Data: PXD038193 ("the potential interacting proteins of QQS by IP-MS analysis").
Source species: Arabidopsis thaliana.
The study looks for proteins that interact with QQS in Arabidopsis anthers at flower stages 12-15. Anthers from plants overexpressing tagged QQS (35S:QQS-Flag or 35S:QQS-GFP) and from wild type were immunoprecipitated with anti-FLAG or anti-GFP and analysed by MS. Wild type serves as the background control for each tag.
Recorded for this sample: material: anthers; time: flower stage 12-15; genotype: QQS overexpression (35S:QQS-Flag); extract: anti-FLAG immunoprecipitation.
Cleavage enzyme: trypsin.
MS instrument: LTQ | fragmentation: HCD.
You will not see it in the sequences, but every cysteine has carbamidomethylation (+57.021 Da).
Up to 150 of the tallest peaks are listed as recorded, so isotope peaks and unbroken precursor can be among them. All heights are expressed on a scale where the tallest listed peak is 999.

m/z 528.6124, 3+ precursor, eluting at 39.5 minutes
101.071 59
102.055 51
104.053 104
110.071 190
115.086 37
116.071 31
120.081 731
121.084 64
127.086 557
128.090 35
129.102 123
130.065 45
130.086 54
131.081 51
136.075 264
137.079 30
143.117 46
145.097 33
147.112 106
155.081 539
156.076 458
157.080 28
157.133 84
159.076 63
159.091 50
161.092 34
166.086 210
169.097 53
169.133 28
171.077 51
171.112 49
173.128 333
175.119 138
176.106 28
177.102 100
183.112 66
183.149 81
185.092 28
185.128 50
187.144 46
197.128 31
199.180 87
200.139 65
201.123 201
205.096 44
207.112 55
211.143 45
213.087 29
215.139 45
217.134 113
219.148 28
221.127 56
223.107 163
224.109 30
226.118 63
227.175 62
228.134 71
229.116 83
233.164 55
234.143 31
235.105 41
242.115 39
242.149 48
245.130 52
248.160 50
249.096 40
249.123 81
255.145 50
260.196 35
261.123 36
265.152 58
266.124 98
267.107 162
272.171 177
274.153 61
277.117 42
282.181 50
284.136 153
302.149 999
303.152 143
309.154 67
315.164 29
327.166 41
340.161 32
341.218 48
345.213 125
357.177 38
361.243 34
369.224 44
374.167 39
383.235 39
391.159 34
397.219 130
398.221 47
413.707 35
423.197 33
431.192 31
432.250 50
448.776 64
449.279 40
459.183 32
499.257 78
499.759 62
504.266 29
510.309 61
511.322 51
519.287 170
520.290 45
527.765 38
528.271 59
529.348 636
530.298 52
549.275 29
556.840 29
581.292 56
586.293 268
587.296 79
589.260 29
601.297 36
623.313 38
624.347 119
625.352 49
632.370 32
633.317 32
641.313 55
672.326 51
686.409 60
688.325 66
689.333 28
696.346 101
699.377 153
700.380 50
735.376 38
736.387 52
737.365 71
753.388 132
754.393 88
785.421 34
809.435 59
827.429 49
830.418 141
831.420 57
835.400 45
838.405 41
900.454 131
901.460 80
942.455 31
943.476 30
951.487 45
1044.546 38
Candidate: SINPQTIMLGQEPR
How sure: high, 99%
Competing matches: none
Formula: C67H114N20O22S | Calculated monoisotopic mass: 1582.8137 Da | Precursor mass error: +1.0 ppm | Intensity explained: 15% | Cleavages seen: 8 of 13 | Neutral mass: 1582.815 Da
Ions assigned: 173.128 = a2, 586.293 = y5, 201.123 = b2, 272.171 = y2, 699.377 = y6, 830.418 = y7, 175.119 = y1, 104.053 = M immonium, 587.296 = y5+i, 183.112 = b2-H2O, 101.071 = Q immonium, 831.420 = y7+i, 102.055 = E immonium, 700.380 = y6+i, 255.145 = y2-NH3, 623.313 = b6-H2O, 1044.546 = y9, 315.164 = b3
Probable second peptide in the scan: TALSHVDNLISGVTR/3 at m/z 528.29, with 519.287 = y5, 632.370 = y6, 838.405 = b8, 951.487 = b9